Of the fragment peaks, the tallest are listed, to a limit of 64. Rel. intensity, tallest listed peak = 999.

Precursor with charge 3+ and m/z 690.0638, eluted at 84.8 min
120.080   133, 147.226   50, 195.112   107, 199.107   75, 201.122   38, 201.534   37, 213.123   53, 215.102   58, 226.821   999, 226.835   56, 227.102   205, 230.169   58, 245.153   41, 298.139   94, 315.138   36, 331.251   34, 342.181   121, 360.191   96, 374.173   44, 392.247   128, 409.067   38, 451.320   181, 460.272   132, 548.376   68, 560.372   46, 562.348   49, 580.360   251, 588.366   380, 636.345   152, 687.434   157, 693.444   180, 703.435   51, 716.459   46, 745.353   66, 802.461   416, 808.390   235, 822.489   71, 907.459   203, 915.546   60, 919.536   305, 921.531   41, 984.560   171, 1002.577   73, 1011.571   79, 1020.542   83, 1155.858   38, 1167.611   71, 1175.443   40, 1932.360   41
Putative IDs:
  [TMTpro]-SPVVDISFPEIEK[TMTpro] [0.99]
Mods: a TMTpro tag on the N-terminus and a TMTpro tag on K13 | Chemical formula: C83[13C]14H156N16[15N]4O28 | Precursor error: -2.6 ppm | Intensity explained: 51% | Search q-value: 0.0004 | Order not fixed by the main ion series: P2-V3
Interpreted peaks: 120.080 (imm(F)), 199.107 (int. PE-CO), 201.122 (int. IS), 215.102 (int. VD), 227.102 (int. PE), 374.173 (int. FPE), 392.247 (b1), 451.320 (y1), 460.272 (y5++), 560.372 (a3), 562.348 (y2-H2O), 580.360 (y2), 588.366 (b3), 687.434 (b4), 693.444 (y3), 802.461 (b5), 822.489 (y4), 915.546 (b6), 919.536 (y5), 984.560 (b7-H2O), 1002.577 (b7)

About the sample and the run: Protease: trypsin. The data come from Orbitrap Fusion Lumos.